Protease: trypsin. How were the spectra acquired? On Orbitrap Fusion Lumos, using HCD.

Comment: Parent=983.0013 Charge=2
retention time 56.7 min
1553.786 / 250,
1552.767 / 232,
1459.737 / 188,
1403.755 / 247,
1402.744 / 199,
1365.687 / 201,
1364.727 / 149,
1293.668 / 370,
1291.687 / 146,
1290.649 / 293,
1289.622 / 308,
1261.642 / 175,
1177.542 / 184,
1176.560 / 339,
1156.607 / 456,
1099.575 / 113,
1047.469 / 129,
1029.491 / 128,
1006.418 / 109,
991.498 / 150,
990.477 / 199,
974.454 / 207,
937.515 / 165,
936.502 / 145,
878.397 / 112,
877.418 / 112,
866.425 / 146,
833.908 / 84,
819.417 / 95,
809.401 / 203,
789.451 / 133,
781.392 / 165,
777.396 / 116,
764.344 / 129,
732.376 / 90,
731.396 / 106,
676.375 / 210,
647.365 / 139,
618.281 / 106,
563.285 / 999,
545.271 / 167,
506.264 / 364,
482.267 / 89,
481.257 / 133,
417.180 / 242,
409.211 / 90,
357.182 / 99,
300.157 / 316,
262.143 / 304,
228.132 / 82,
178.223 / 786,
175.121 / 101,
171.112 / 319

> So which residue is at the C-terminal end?
K = lysine.

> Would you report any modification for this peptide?
No modifications to list.

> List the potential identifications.
1) GLEIGMAHGYFLIGPFDK | confident

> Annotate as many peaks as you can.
[(563.285, "y(5)"), (1156.607, "y(10)"), (1293.668, "y(11)"), (506.264, "y(4)"), (1176.560, "b(11)"), (171.112, "b(2)"), (300.157, "b(3)"), (1289.622, "b(12)"), (262.143, "y(2)"), (1403.755, "b(13) 13C"), (417.180, "int(GPFD)"), (1552.767, "y(14)"), (676.375, "y(6)"), (809.401, "b(8)"), (1402.744, "b(13)"), (1459.737, "b(14)"), (1261.642, "a(12)"), (545.271, "y(5)-H2O"), (1364.727, "y(12)"), (866.425, "b(9)"), (936.502, "y(8)"), (789.451, "y(7)"), (1029.491, "b(10)"), (1099.575, "y(9)"), (409.211, "y(3)")]

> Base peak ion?
The ion y(5) accounts for m/z 563.285: the last 5 residues (GPFDK), charge 1+.

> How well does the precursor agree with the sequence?
Taking 983.0006 as the calculated m/z, the error equals +0.7 ppm.